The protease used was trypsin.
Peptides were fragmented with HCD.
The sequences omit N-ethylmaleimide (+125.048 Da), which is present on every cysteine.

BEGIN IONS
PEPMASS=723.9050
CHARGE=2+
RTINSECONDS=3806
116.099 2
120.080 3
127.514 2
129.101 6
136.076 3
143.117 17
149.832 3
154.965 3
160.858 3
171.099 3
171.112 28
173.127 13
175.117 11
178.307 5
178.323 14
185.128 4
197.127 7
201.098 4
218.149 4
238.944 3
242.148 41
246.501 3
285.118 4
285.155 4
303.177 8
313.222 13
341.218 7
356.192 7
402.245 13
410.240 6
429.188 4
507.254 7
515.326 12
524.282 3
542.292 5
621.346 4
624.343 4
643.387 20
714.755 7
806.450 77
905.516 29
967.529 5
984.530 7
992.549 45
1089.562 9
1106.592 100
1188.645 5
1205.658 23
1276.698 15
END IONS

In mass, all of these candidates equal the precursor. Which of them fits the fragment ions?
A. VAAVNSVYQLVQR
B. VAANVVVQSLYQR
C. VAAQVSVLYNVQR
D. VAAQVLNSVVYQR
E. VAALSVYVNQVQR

Best fit: A
Matched b and y ions per candidate: 15 for A, 8 for B, 7 for C, 6 for D and 7 for E.

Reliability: 99%
Marked peaks:
* 136.076 = Imm-Y
* 143.117 = a2
* 171.112 = b2
* 175.117 = y1
* 242.148 = b3
* 285.155 = internal AVN
* 303.177 = y2
* 313.222 = a4
* 341.218 = b4
* 356.192 = internal AAVN
* 402.245 = y3
* 515.326 = y4
* 524.282 = b6-H2O
* 542.292 = b6
* 643.387 = y5
* 806.450 = y6
* 905.516 = y7
* 992.549 = y8
* 1089.562 = y9-NH3
* 1106.592 = y9
* 1205.658 = y10
* 1276.698 = y11